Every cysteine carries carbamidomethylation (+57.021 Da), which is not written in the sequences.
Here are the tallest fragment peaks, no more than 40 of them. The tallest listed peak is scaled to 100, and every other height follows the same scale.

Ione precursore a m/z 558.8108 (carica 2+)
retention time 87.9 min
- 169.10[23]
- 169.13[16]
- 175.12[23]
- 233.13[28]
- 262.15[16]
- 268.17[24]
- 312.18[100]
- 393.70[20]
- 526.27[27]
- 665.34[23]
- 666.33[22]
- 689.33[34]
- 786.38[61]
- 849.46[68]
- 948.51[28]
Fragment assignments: 175.12 [y1 +R], 665.34 [y6], 849.46 [y8 +AL], 169.10 [b2 +AP], 268.17 [b3 +V]
Peptide: APVALGSQAFR (fairly high)
Modifications: none; Formula: C50H81N15O14; Calculated mass: 1115.6087 Da; Mass error: -1.5 ppm; Matched intensity: 31%; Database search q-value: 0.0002; Protein: Type VI secretion system baseplate component TssK1 (tssK1, Q9I753); Protein positions: 142-152

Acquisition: The sample was obtained from Pseudomonas aeruginosa PAO1. Experimental condition: material: cells; medium: M9 minimal medium; time: 16 h (mid-log phase). enzyme=trypsin. Instrument: Q Exactive.